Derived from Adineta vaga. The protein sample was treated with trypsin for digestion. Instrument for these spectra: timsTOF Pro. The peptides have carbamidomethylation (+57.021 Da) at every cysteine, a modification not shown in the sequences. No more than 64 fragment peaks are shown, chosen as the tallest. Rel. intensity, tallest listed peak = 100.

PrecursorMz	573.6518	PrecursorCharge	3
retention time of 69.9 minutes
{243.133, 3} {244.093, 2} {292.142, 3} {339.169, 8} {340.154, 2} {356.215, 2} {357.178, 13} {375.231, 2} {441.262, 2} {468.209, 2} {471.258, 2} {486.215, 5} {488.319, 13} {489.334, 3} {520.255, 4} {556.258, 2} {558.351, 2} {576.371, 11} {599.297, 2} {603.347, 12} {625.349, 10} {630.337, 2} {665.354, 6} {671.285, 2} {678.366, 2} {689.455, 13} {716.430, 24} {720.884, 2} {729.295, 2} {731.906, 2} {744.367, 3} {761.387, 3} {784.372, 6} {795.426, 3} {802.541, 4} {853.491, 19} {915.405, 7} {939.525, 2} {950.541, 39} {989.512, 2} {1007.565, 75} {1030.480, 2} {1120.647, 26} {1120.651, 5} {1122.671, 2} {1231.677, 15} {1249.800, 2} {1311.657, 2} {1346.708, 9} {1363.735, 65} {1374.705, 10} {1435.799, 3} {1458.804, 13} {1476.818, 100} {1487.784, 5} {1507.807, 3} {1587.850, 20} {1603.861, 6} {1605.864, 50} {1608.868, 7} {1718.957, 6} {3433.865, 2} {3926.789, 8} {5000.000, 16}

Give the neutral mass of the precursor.
By the relation M = (m/z − 1.00728) × 3, M is 1717.934 Da.

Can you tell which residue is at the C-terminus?
R, that is, arginine.

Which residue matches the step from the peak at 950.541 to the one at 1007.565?
Subtraction gives 57.024, which matches the residue mass of glycine (G) (57.021).

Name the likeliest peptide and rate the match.
IELNEIGPHIDLTVR - near certain

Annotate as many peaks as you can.
375.231 [y3], 488.319 [y4], 603.347 [y5], 716.430 [y6], 853.491 [y7], 950.541 [y8], 1007.565 [y9], 1120.647 [y10], 625.349 [y11^2], 1363.735 [y12], 1476.818 [y13], 1605.864 [y14], 243.133 [b2], 356.215 [b3], 599.297 [b5], 1231.677 [y11-H2O], 1346.708 [y12-NH3], 1458.804 [y13-H2O], 1587.850 [y14-H2O], 244.093 [int(NE)], 292.142 [int(GPH)], 339.169 [int(ELN-H2O)], 357.178 [int(ELN)]
Another precursor seems to contribute: LPAACVGDMIISTIKK (3+, m/z 572.98): 576.371 [y5], 689.455 [y6], 802.541 [y7], 915.405 [b9], 1603.861 [y15]